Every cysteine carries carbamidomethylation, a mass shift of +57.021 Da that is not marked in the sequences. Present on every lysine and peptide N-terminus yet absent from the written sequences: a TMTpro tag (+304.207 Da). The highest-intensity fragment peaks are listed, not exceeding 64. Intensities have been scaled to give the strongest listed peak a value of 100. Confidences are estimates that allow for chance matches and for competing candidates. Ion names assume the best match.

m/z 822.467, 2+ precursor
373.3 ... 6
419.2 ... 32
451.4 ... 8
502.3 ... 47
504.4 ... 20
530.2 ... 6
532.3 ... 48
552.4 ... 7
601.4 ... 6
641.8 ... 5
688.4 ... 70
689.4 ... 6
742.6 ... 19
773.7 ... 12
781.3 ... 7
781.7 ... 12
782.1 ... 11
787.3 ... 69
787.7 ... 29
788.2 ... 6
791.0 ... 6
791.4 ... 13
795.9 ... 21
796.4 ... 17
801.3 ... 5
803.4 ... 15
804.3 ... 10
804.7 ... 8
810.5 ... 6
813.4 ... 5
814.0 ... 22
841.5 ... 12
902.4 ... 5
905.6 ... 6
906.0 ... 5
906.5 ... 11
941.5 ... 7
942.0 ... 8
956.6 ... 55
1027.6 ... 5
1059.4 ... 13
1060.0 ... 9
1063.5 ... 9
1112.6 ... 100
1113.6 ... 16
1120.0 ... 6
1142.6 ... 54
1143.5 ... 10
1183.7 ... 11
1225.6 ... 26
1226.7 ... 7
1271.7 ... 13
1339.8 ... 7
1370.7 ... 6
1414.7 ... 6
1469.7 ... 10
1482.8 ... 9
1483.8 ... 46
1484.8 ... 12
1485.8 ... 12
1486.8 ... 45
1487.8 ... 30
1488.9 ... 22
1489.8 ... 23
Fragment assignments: [(373.3, "y3 +VVR"), (502.3, "y4 +E"), (688.4, "y6 +AD"), (803.4, "y7 +D"), (902.4, "y8 +V"), (1112.6, "y10 +PL"), (1225.6, "y11 +L"), (419.2, "b1 +N"), (532.3, "b2 +L"), (742.6, "b4 +PL"), (841.5, "b5 +V"), (956.6, "b6 +D"), (1027.6, "b7 +A"), (1142.6, "b8 +D"), (1271.7, "b9 +E"), (1370.7, "b10 +V"), (1469.7, "b11 +V"), (504.4, "a2"), (601.4, "a3"), (689.4, "y6 iso1"), (804.3, "y7 iso1"), (1113.6, "y10 iso1"), (1143.5, "b8 iso1"), (1226.7, "y11 iso1")]
First choice: NLPLVDADEVVR (99%)
Modified residues: only the fixed ones
Calculated mass: 1642.9215 Da
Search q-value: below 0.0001
From protein: Putative membrane protein (KY5_1313, A0A291Q3M7)
Residues the ladder does not order: P3-L4

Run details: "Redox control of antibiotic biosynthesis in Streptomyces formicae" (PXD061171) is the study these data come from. The analysed material came from Streptomyces formicae. Sample details: material: whole-cell biomass; medium: SFM agar; time: 5 days growth. enzyme=trypsin. The peptide ions were fragmented by CID; the mass spectrometer was Orbitrap Eclipse. Fragment tolerance: 0.5 m/z.